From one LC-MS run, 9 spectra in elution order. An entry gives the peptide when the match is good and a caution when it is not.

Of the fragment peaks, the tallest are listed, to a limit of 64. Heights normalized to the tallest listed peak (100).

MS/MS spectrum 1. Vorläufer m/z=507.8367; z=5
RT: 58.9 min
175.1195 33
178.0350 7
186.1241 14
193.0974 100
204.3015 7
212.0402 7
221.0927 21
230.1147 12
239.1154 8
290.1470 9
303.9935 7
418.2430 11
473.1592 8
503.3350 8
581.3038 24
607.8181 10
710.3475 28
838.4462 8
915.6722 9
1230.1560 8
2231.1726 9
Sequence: YGYTQHTTHDDFQTKEYKDR with an M+2 precursor
Confidence: 0.90
From protein: Uncharacterized protein (LtaPh_1612200, A0A640KCQ4)
Peaks accounted for:
* 175.1195 = y1
* 193.0974 = a2
* 221.0927 = b2
* 230.1147 = int(TQ)
* 239.1154 = int(HT)
* 290.1470 = y2
* 418.2430 = y3
* 581.3038 = y4
* 607.8181 = y9++
* 710.3475 = y5
* 838.4462 = y6

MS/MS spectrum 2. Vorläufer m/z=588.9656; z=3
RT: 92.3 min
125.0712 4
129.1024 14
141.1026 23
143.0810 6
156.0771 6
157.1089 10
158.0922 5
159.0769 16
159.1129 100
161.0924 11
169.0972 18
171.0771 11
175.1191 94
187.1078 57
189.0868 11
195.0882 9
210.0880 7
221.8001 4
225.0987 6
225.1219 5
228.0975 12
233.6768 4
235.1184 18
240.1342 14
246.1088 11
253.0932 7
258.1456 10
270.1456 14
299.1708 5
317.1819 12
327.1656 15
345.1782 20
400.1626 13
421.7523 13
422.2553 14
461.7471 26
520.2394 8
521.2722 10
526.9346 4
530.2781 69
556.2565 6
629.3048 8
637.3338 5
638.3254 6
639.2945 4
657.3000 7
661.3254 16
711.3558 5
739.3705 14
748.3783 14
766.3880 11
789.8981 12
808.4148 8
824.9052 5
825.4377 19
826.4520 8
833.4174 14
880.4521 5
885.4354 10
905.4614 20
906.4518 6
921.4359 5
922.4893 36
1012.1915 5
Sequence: VSTGVFDHPPFSYRR
Confidence: 0.99
From protein: Uncharacterized protein (LtaPh_1015100, A0A640KAA9)
Peaks accounted for:
* 157.1089 = y1-H2O
* 158.0922 = y1-NH3
* 159.0769 = int(TG)
* 159.1129 = a2
* 161.0924 = int(ST-CO)
* 169.0972 = b2-H2O
* 171.0771 = int(ST-H2O)
* 175.1191 = y1
* 187.1078 = b2
* 189.0868 = int(ST)
* 225.0987 = int(DH-CO)
* 228.0975 = int(STG-H2O)
* 235.1184 = int(HP)
* 240.1342 = int(TGV-H2O)
* 246.1088 = int(STG)
* 253.0932 = int(DH)
* 258.1456 = int(TGV)
* 270.1456 = b3-H2O
* 317.1819 = a4
* 327.1656 = b4-H2O
* 345.1782 = b4
* 400.1626 = int(FDH)
* 461.7471 = y7++
* 521.2722 = y8-H2O++
* 526.9346 = y13+++
* 530.2781 = y8++
* 661.3254 = y10++
* 711.3558 = y5-NH3
* 739.3705 = y12++
* 748.3783 = int(PPFSYR)
* 789.8981 = y13++
* 808.4148 = y6-NH3
* 824.9052 = y14-NH3++
* 825.4377 = y6
* 833.4174 = y14++
* 905.4614 = y7-NH3
* 922.4893 = y7

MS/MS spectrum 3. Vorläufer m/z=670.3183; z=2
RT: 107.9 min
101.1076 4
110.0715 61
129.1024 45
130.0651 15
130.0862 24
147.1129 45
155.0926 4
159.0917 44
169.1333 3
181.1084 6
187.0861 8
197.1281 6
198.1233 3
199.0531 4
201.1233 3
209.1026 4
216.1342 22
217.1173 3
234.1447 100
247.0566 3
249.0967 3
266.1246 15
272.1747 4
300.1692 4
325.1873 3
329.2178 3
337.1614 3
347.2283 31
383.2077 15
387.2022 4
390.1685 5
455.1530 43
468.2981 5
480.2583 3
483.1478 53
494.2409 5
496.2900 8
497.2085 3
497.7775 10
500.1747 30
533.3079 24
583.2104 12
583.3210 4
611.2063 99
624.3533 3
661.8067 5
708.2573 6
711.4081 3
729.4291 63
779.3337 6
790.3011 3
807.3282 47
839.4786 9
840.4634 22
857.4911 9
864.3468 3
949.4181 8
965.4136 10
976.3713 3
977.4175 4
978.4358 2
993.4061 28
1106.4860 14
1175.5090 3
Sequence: C[+39.9949]MAHQPVWLSK
Confidence: 0.70
Next best: none of these (0.30)
Peaks accounted for:
* 101.1076 = Imm-K
* 110.0715 = Imm-H
* 129.1024 = y1-H2O
* 130.0862 = y1-NH3
* 147.1129 = y1
* 159.0917 = Imm-W
* 169.1333 = int(PV-CO)
* 181.1084 = int(AH-CO)
* 197.1281 = int(PV)
* 201.1233 = int(LS)
* 209.1026 = int(AH)
* 216.1342 = y2-H2O
* 217.1173 = y2-NH3
* 234.1447 = y2
* 247.0566 = a2
* 266.1246 = int(HQ)
* 272.1747 = int(WL-CO)
* 300.1692 = int(WL)
* 325.1873 = int(QPV)
* 329.2178 = y3-H2O
* 337.1614 = int(AHQ)
* 347.2283 = y3
* 383.2077 = int(PVW)
* 387.2022 = int(WLS)
* 455.1530 = a4
* 483.1478 = b4
* 496.2900 = int(PVWL)
* 497.2085 = b8++
* 497.7775 = y8++
* 533.3079 = y4
* 583.2104 = a5
* 583.3210 = int(PVWLS)
* 611.2063 = b5
* 661.8067 = parent-NH3++
* 708.2573 = b6
* 729.4291 = y6
* 779.3337 = a7
* 790.3011 = b7-NH3
* 807.3282 = b7
* 839.4786 = y7-H2O
* 840.4634 = y7-NH3
* 857.4911 = y7
* 965.4136 = a8
* 976.3713 = b8-NH3
* 993.4061 = b8
* 1106.4860 = b9
* 1175.5090 = b10-H2O

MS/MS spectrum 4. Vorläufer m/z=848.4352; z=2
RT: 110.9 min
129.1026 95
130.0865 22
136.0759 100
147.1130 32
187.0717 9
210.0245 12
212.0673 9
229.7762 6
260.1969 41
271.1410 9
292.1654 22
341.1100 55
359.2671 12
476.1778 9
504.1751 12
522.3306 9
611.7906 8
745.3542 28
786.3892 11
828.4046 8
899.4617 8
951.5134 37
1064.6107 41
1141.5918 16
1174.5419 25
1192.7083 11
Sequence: GN[-17.0265]GEYKITVNDYVIK
Confidence: 0.70
Next best: none of these (0.30)
Peaks accounted for:
* 129.1026 = y1-H2O
* 130.0865 = y1-NH3
* 136.0759 = Imm-Y
* 147.1130 = y1
* 187.0717 = int(GE)
* 212.0673 = b3
* 260.1969 = y2
* 292.1654 = int(YK)
* 341.1100 = b4
* 359.2671 = y3
* 476.1778 = a5
* 504.1751 = b5
* 522.3306 = y4
* 745.3542 = b7
* 951.5134 = y8
* 1064.6107 = y9
* 1174.5419 = b11
* 1192.7083 = y10

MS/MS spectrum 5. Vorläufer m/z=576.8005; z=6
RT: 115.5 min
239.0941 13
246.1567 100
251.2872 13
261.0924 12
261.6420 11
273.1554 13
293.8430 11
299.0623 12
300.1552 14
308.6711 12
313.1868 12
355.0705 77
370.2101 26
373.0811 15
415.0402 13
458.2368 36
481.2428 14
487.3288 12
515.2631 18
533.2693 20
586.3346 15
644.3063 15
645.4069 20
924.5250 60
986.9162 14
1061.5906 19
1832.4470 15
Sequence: LAQPSGKYPSGKFTQMMEAVEIHPLQKPDAR with an M+1 precursor
Confidence: 0.60
Next best: none of these (0.40)
Peaks accounted for:
* 246.1567 = y2
* 261.0924 = int(ME)
* 273.1554 = int(SGK)
* 300.1552 = int(EAV)
* 313.1868 = b3
* 370.2101 = int(PSGK)
* 458.2368 = y4
* 515.2631 = b10++
* 533.2693 = int(PSGKY)
* 586.3346 = y5
* 924.5250 = y8
* 1061.5906 = y9

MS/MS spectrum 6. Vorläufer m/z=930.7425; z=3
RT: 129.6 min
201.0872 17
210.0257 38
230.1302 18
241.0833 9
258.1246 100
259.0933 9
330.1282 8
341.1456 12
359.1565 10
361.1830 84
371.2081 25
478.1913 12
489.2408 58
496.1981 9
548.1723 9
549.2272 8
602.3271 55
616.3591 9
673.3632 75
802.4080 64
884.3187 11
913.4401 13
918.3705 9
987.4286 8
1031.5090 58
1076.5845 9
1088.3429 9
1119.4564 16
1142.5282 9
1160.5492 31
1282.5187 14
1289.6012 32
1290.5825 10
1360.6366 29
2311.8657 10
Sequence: AWISDC[+57.0215]GQSGGYM[+15.9949]AEETQEALQGER with an M+1 precursor
Confidence: 0.90
From protein: Peptidyl-prolyl cis-trans isomerase (LtaPh_2214200, A0A640KGD5)
Peaks accounted for:
* 201.0872 = int(AE)
* 230.1302 = a2
* 241.0833 = int(EE-H2O)
* 258.1246 = b2
* 259.0933 = int(EE)
* 330.1282 = int(AEE)
* 341.1456 = int(ETQ-H2O)
* 359.1565 = int(ETQ)
* 361.1830 = y3
* 371.2081 = b3
* 489.2408 = y4
* 602.3271 = y5
* 673.3632 = y6
* 802.4080 = y7
* 913.4401 = y8-NH3
* 918.3705 = b8
* 1031.5090 = y9
* 1119.4564 = b11
* 1160.5492 = y10
* 1282.5187 = b12
* 1289.6012 = y11
* 1360.6366 = y12

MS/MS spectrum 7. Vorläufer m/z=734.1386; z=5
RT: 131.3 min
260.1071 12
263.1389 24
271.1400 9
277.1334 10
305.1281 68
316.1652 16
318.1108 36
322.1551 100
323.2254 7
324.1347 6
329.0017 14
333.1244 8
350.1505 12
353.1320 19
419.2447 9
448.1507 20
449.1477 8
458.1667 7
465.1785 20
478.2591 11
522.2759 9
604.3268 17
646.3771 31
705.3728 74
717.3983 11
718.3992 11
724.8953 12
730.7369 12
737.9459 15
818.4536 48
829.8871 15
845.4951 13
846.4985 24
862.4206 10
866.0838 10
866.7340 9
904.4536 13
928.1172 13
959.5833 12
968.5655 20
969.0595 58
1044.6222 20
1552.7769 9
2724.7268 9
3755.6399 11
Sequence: WYDMAMSALGHEC[+57.0215]GGLRPESTMAASHLTNALMR with an M+2 precursor
Confidence: 0.90
From protein: Pentacotripeptide-repeat region of PRORP domain-containing protein (LtaPh_2904451, A0A640KL19)
Peaks accounted for:
* 318.1108 = int(DMA)
* 322.1551 = a2
* 350.1505 = b2
* 419.2447 = y3
* 465.1785 = b3
* 478.2591 = y8++
* 604.3268 = y5
* 705.3728 = y6
* 818.4536 = y7
* 866.0838 = y24+++

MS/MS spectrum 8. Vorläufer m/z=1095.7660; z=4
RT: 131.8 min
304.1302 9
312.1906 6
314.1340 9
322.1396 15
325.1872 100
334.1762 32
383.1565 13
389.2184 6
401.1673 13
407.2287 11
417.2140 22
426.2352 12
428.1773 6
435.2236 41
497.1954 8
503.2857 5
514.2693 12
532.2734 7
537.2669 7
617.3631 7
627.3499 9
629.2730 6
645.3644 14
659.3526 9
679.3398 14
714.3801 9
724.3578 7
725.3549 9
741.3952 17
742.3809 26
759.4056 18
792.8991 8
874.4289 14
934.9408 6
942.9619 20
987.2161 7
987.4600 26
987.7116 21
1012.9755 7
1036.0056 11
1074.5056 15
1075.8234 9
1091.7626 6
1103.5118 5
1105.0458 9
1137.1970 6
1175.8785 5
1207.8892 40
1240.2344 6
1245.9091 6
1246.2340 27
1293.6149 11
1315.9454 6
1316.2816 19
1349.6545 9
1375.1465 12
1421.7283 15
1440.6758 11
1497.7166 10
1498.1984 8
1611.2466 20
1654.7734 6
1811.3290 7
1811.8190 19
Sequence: LGYTPINPDTSPMLMYSQYHWHYNLPQGMERPSSVNR
Confidence: 0.90
From protein: Uncharacterized protein (LtaPh_3007200, A0A640KLP6)
Peaks accounted for:
* 304.1302 = int(GYT-H2O)
* 312.1906 = int(TPI)
* 314.1340 = int(PDT)
* 322.1396 = int(GYT)
* 325.1872 = int(PIN)
* 334.1762 = b3
* 401.1673 = int(PDTS)
* 407.2287 = a4
* 417.2140 = b4-H2O
* 426.2352 = int(TPIN)
* 428.1773 = int(NPDT)
* 435.2236 = b4
* 514.2693 = b5-H2O
* 532.2734 = b5
* 537.2669 = int(PINPD)
* 617.3631 = a6
* 627.3499 = b6-H2O
* 645.3644 = b6
* 659.3526 = y6
* 679.3398 = y12++
* 741.3952 = b7-H2O
* 742.3809 = b7-NH3
* 759.4056 = b7
* 792.8991 = y14++
* 874.4289 = y15++
* 942.9619 = y16++
* 1036.0056 = y17++
* 1074.5056 = y26+++
* 1103.5118 = y27+++
* 1137.1970 = y28+++
* 1207.8892 = y30+++
* 1245.9091 = y31+++
* 1293.6149 = y21++
* 1315.9454 = y33+++
* 1316.2816 = y33+++ isotope
* 1349.6545 = y34+++
* 1375.1465 = y22++
* 1440.6758 = y23++
* 1611.2466 = y26++
* 1654.7734 = y27++
* 1811.3290 = y30++
* 1811.8190 = y30++ isotope

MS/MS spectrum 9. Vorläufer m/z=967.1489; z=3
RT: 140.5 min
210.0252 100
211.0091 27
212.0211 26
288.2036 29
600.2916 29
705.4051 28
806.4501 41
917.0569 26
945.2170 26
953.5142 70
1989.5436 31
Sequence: TTTGSVAPTQEVAQQAM[+15.9949]EVFTGAAAFLR with an M+1 precursor
Confidence: 0.60
Next best: none of these (0.40)
Peaks accounted for:
* 288.2036 = y2
* 600.2916 = b7-H2O
* 705.4051 = y7
* 806.4501 = y8
* 953.5142 = y9

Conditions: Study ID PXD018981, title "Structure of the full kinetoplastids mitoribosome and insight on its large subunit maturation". The study covers Leishmania tarentolae and Trypanosoma cruzi cruzi. Proteins precipitated in cold ammonium acetate/methanol, digested with trypsin, analysed by nanoLC-MS/MS on a Q Exactive Plus with EASY-nanoLC 1000, label-free. The enzyme used for digestion was trypsin.